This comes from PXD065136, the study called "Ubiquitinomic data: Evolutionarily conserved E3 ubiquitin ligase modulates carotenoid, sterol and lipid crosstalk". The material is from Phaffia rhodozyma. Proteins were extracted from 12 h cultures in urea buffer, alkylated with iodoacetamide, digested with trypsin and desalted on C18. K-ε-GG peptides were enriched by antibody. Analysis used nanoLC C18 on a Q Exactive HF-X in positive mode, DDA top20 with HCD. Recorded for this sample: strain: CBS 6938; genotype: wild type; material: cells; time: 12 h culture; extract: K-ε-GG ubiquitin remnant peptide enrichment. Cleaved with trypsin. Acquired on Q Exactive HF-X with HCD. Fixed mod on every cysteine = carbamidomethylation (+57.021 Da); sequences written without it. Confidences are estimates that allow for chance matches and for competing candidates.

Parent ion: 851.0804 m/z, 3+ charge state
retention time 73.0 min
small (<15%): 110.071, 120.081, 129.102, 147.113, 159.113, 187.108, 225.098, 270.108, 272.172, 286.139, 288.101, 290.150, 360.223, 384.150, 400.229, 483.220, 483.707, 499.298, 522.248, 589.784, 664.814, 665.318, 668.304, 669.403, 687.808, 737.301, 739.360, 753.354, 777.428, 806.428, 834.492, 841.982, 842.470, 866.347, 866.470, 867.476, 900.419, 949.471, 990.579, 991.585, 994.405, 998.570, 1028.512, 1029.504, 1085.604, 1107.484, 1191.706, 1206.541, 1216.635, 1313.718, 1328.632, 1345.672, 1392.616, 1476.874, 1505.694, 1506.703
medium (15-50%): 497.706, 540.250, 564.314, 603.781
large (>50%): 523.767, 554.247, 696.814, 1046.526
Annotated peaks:
147.113 → y1
360.223 → y3
564.314 → y5
777.428 → y7
949.471 → y9
1046.526 → y10
523.767 → y10 2+
1216.635 → y12
1345.672 → y13
187.108 → b2
737.301 → b6
866.347 → b7
994.405 → b8
497.706 → b8 2+
1107.484 → b9
554.247 → b9 2+
603.781 → b10 2+
668.304 → b11 2+
1392.616 → b12
696.814 → b12 2+
1505.694 → b13
753.354 → b13 2+
129.102 → y1-H2O
1028.512 → y10-H2O
1029.504 → y10-NH3
1328.632 → y13-NH3
687.808 → b12-H2O 2+
159.113 → a2
270.108 → PGD internal
286.139 → VEG internal
384.150 → PGDN internal
483.220 → PGDNV internal
110.071 → immonium H
120.081 → immonium F
1506.703 → b13 isotope
Potential peptides: {"SVEM[+15.9949]HHEQLVEGLPGDNVGFNVK": "99%"}
PTMs: oxidation on M4 | Molecular formula: C110H171N31O37S | Explained intensity: 71% | Order not shown by the fragments: S1-V2, E3-H6, G15-D16, N17-V18, G19-F20, N21-V22